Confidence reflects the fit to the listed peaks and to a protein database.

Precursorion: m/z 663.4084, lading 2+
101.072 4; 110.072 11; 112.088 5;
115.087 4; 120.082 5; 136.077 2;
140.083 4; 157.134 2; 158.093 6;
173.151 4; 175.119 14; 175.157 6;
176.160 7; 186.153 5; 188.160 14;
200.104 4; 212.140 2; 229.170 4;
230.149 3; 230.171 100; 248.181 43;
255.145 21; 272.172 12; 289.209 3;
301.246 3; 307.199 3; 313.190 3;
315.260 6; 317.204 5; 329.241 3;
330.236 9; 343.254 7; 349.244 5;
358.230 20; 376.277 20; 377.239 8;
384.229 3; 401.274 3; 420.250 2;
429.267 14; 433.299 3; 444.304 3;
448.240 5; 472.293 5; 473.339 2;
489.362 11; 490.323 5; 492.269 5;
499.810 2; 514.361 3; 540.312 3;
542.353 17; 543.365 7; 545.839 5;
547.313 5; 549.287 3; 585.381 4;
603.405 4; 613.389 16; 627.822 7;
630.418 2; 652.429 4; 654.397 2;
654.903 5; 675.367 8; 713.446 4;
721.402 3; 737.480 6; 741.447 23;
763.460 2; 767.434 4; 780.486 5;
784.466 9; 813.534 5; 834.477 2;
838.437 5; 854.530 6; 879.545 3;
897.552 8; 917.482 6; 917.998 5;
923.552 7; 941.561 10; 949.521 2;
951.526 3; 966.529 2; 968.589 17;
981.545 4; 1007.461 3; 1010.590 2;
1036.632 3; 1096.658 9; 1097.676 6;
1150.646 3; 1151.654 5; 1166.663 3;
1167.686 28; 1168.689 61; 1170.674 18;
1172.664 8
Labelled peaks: 175.119 y1; 272.172 y2; 472.293 y4; 784.466 y7; 897.552 y8; 968.589 y9; 358.230 b1; 429.267 b2; 542.353 b3; 613.389 b4; 741.447 b5; 854.530 b6; 941.561 b7; 158.093 y1-NH3; 255.145 y2-NH3; 384.229 y7-NH3 2+; 879.545 y8-H2O; 923.552 b7-H2O; 1036.632 b8-H2O; 330.236 a1; 401.274 a2; 514.361 a3; 654.903 precursor-NH3 2+; 101.072 imm(Q); 112.088 imm(R-NH3); 230.171 intact tag
First choice: (tmt)-QALAQISLPR (0.99)
PTMs: a TMT 6/10/11-plex tag on the N-terminus; Chemical formula: C56[13C]4H105N16[15N]O16; Calculated mass: 1324.8030 Da; Intensity explained: 42%; Backbone bonds with an ion: 9 of 9; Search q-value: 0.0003; Organism: Homo sapiens; Neutral mass: 1324.802 Da; Stretches of unproven order: none

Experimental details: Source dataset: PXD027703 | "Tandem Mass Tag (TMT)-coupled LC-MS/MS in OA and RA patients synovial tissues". organism=Homo sapiens. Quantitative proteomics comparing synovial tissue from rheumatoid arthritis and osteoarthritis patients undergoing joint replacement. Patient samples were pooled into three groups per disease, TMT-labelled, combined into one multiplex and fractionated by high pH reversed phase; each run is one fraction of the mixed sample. The proteins underwent trypsin digestion. Acquisition: HCD on Q Exactive.